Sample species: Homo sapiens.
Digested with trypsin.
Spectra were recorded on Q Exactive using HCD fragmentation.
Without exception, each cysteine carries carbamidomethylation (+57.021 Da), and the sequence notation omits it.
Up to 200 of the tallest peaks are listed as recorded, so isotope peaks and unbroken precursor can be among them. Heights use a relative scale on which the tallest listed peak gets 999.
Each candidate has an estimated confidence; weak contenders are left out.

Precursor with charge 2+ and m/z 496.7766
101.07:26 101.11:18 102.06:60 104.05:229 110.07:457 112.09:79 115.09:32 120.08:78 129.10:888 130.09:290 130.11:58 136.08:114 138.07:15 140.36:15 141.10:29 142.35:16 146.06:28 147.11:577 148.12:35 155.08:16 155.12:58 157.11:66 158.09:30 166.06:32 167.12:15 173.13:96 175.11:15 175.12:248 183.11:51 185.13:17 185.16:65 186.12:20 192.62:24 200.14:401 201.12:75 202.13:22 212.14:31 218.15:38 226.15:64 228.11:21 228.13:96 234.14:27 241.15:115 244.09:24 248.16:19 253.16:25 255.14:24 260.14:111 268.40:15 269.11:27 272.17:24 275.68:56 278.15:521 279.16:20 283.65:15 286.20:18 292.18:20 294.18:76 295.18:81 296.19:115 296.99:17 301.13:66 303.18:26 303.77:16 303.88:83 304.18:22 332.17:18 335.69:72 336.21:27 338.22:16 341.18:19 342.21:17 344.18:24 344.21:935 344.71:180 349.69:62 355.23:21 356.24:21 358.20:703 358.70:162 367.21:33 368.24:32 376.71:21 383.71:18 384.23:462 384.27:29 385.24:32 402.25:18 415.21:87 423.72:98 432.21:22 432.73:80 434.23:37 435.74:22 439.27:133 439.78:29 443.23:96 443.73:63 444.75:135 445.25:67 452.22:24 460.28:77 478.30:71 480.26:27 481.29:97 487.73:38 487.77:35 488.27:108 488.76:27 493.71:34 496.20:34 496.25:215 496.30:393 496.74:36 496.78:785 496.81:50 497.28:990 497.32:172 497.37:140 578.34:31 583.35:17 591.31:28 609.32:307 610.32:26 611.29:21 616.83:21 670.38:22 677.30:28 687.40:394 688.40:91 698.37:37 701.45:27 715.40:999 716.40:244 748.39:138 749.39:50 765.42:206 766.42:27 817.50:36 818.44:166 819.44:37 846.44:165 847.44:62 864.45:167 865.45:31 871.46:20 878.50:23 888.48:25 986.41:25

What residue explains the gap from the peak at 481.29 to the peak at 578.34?
Taking the difference yields 97.05, in agreement with proline (P), residue mass 97.05.

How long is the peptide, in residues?
8 amino acid residues.

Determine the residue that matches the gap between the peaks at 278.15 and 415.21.
For a gap of 137.06, the match is histidine (H), with residue mass 137.06.

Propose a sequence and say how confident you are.
NIRPPHMK
Reliability: almost certain, 99%
Other possibilities: nothing close

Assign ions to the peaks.
101.11 -> imm. K; 104.05 -> imm. M; 110.07 -> imm. H; 112.09 -> imm. R-NH3; 129.10 -> y1-H2O; 130.09 -> y1-NH3; 130.11 -> y1-H2O+i; 147.11 -> y1; 148.12 -> y1+i; 200.14 -> a2; 228.13 -> b2; 241.15 -> b4^2; 260.14 -> y2-H2O; 269.11 -> internal HM; 278.15 -> y2; 279.16 -> y2+i; 332.17 -> internal PPH; 349.69 -> b6-NH3^2; 356.24 -> a3; 358.20 -> b6^2; 358.70 -> b6^2+i; 367.21 -> b3-NH3; 384.23 -> b3; 385.24 -> b3+i; 415.21 -> y3; 423.72 -> b7^2; 481.29 -> b4; 487.77 -> parent-H2O^2; 488.27 -> parent-NH3^2; 488.76 -> parent-NH3^2+i; 496.78 -> parent^2; 578.34 -> b5; 609.32 -> y5; 610.32 -> y5+i; 687.40 -> a6; 688.40 -> a6+i; 698.37 -> b6-NH3; 715.40 -> b6; 716.40 -> b6+i; 748.39 -> y6-NH3; 749.39 -> y6-NH3+i; 765.42 -> y6; 766.42 -> y6+i; 818.44 -> a7; 819.44 -> a7+i; 846.44 -> b7; 847.44 -> b7+i; 878.50 -> y7

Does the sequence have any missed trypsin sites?
Count: 0.

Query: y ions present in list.
y1, y2, y3, y5, y6 and y7.

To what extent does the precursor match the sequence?
The error is +0.1 ppm, given a calculated m/z of 496.7766.

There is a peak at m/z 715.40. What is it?
The peak at m/z 715.40 is b6: the first 6 residues (NIRPPH), charge 1+.